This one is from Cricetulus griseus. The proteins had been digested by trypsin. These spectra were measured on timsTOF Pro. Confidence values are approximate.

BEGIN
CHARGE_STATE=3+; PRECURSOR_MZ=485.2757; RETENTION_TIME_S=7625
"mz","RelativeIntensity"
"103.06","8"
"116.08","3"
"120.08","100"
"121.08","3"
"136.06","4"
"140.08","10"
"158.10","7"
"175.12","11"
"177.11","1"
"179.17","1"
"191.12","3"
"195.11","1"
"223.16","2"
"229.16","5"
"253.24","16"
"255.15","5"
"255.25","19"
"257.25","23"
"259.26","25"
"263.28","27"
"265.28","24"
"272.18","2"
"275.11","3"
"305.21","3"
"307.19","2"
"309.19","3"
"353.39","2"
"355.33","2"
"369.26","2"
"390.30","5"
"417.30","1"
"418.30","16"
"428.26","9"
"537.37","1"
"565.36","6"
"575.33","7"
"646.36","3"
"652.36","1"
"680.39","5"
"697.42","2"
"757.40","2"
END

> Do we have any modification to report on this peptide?
Yes (a TMTpro tag on the N-terminus).

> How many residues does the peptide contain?
It contains 10 residues.

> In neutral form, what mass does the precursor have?
Result 1452.805 Da; calc: (m/z − 1.00728) × 3.

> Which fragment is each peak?
272.18 y(2)
428.26 y(4)
575.33 y(5)
646.36 y(6)
418.30 b(1)
565.36 b(2)
680.39 b(3)
158.10 y(1)-NH3
255.15 y(2)-NH3
757.40 y(7)-NH3
390.30 a(1)
537.37 a(2)
120.08 Imm-F
305.21 tag ion

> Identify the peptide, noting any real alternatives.
(tmtpro)-LFDQAFGVPR 0.99

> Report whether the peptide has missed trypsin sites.
No, none.

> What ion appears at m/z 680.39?
Ion: b(3). m/z: 680.39. Corresponds to the first 3 residues (LFD), charge 1+.

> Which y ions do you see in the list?
y2, y4, y5 and y6.